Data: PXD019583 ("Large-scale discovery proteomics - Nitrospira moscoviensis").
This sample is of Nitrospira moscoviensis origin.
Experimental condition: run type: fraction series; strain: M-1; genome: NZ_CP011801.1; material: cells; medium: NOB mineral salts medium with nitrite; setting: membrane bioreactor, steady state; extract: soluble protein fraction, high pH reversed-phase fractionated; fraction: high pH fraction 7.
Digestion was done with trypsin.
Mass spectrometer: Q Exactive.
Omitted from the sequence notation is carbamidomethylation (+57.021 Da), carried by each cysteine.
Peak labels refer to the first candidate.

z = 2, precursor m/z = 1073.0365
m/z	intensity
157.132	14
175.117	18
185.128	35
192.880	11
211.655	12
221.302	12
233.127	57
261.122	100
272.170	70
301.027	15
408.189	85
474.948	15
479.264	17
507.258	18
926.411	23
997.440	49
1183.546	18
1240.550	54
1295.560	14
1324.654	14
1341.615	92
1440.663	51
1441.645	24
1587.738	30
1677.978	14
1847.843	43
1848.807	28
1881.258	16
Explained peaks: 175.117 [y1], 272.170 [y2], 926.411 [y8], 997.440 [y9], 1183.546 [y11], 1240.550 [y12], 1341.615 [y13], 1440.663 [y14], 1587.738 [y15], 1847.843 [y17], 185.128 [b2], 157.132 [a2], 233.127 [internal-PY-CO], 261.122 [internal-PY], 408.189 [internal-PYF], 507.258 [internal-PYFV]
Sequence: LAIPYFVTGSVASMSYGEPR (very strong, 99%)
Formula: C98H149N23O29S; Monoisotopic mass: 2144.0612 Da; Precursor error: -1.3 ppm; Intensity explained: 80%; Bond coverage: 11 of 19; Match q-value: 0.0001; Protein's organism: Nitrospira moscoviensis; Precursor neutral mass: 2144.058 Da